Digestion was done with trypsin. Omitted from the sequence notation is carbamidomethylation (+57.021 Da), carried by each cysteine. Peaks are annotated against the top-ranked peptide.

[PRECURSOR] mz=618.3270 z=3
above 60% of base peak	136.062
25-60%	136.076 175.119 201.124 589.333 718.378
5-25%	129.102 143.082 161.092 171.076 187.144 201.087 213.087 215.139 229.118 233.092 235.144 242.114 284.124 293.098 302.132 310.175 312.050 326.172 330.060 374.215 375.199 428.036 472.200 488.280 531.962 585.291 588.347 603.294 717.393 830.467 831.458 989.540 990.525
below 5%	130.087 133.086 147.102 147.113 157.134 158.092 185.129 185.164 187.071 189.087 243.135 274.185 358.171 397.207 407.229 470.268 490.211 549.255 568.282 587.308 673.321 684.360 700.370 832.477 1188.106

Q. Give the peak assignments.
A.
y1 +R 175.119
y3 +AQ 374.215
y5 +TL 588.347
y6 +E 717.393
y7 +L 830.467
b2 +ST 189.087
b5 +AET 490.211
b6 +I 603.294
y1-NH3 158.092
y4-NH3 470.268
y6-NH3 700.370
y7-NH3++ 407.229
b2-H2O 171.076
b3-H2O 242.114
b5-H2O 472.200
b6-H2O 585.291
b7-H2O 684.360
a2 161.092
immonium Y 136.076

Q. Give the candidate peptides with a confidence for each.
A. STAETIVYSALETLAQR (confidence 0.99)

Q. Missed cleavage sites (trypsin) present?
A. Missed sites: 0.

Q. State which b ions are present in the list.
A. b2, b5 and b6.

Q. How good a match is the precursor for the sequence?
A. The expected m/z is 618.3265, making the error +0.7 ppm.

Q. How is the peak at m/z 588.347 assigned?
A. m/z 588.347 is due to y5, that is, the last 5 residues (TLAQR), charge 1+.